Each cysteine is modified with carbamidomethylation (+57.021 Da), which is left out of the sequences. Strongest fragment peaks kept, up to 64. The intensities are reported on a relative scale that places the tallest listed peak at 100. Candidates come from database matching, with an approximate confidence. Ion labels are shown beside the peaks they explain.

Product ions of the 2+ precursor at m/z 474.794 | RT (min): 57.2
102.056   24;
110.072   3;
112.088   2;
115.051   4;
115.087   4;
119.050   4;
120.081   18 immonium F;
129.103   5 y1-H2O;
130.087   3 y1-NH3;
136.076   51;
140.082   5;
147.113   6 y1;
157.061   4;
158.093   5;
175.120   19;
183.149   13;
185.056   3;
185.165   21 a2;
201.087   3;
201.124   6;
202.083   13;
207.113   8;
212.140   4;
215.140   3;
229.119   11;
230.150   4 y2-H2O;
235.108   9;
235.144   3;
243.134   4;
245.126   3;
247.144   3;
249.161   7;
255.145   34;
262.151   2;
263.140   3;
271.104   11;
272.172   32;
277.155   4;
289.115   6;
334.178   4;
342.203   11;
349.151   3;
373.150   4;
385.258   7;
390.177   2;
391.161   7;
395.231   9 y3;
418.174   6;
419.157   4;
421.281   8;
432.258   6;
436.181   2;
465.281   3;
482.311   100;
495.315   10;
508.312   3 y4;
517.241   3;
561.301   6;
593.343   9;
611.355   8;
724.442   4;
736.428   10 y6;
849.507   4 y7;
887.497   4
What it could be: {"VIDLLFTK": 0.90}
PTMs: none; Calculated monoisotopic mass: 947.5692 Da; Source protein: Winged helix-turn-helix transcriptional regulator (HMPREF9195_01035, A0AA87TGV5); Position in protein: 234-241; Stretches of unproven order: D3-L4, F6-T7
Likely co-fragmented peptide: SNSFVYLEPLPR, charge 3, m/z 474.59; its peaks: 175.120 -> y1 | 202.083 -> b2 | 272.172 -> y2 | 289.115 -> b3 | 385.258 -> y3 | 436.181 -> b4 | 482.311 -> y4 | 611.355 -> y5 | 724.442 -> y6 | 887.497 -> y7

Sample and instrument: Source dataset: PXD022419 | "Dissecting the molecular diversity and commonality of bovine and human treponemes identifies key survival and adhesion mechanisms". The sample: material: cell pellet. Digested with trypsin. Mass spectrometer: Q Exactive.